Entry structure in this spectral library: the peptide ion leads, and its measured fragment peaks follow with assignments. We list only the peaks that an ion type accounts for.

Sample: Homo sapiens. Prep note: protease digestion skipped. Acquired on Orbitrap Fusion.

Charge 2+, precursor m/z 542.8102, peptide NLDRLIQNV
84.043:0.04 <Q-NH3 immonium>
86.096:0.20 <L/I immonium>
87.055:0.05 <a1>
88.039:0.03 <D immonium>
101.071:0.04 <Q immonium>
118.086:0.03 <y1>
200.140:0.14 <a2>
215.103:0.05 <y2-NH3>
228.135:0.07 <b2>
232.129:0.14 <y2>
243.109:0.02 <int. QN>
342.177:0.04 <y3-H2O>
343.162:0.03 <b3>
360.188:0.09 <y3>
482.237:0.03 <b4-NH3>
499.263:0.11 <b4>
533.805:0.05 <precursor-H2O++>
584.353:0.05 <a5>
595.321:0.03 <b5-NH3>
612.347:0.12 <b5>
697.436:0.12 <a6>
708.406:0.03 <b6-NH3>
725.432:0.37 <b6>
742.457:0.04 <y6>
825.495:0.06 <a7>
836.464:0.03 <b7-NH3>
840.457:0.06 <y7-NH3>
853.490:0.54 <b7>
857.486:0.24 <y7>
950.504:0.07 <b8-NH3>
967.532:0.29 <b8>
1084.613:1.00 <precursor>
Chance of being right: 99%